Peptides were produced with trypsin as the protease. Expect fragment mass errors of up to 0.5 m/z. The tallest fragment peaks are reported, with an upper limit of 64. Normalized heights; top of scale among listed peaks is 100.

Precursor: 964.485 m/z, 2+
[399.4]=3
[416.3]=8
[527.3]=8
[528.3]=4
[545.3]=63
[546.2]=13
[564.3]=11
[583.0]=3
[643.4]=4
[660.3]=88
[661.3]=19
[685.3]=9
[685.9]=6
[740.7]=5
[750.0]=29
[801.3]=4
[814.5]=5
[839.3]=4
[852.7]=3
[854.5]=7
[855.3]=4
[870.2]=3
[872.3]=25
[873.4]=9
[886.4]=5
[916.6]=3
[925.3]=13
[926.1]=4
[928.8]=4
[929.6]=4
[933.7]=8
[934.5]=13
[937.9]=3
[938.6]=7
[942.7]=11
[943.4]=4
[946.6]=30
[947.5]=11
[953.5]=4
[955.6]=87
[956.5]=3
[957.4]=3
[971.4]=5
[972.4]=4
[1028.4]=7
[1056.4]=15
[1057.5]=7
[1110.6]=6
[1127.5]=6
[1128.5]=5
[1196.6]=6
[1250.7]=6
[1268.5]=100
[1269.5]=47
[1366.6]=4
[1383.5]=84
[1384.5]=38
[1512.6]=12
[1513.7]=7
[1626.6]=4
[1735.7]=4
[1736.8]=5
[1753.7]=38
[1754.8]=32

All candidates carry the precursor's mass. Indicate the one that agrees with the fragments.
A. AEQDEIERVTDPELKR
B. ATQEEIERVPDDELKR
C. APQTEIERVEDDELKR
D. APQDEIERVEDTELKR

B, namely ATQEEIERVPDDELKR. b and y ions matched: 10 for A, 19 for B, 10 for C and 6 for D.

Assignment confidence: 99%
Ion assignments:
416.3  y(3)
527.3  y(4)-H2O
545.3  y(4)
546.2  y(4) isotope
564.3  y(9)++
660.3  y(5)
661.3  y(5) isotope
685.3  y(11)++
750.0  y(12)++
801.3  b(7)
814.5  y(13)++
854.5  y(7)-H2O
872.3  y(7)
873.4  y(7) isotope
928.8  y(15)++
953.5  y(8)-H2O
955.6  p-H2O++
957.4  b(8)
971.4  y(8)
972.4  y(8) isotope
1028.4  a(9)
1056.4  b(9)
1057.5  b(9) isotope
1110.6  y(9)-NH3
1127.5  y(9)
1128.5  y(9) isotope
1268.5  b(11)
1269.5  b(11) isotope
1366.6  b(12)-NH3
1383.5  b(12)
1384.5  b(12) isotope
1512.6  b(13)
1513.7  b(13) isotope
1735.7  b(15)-H2O
1736.8  b(15)-NH3
1753.7  b(15)
1754.8  b(15) isotope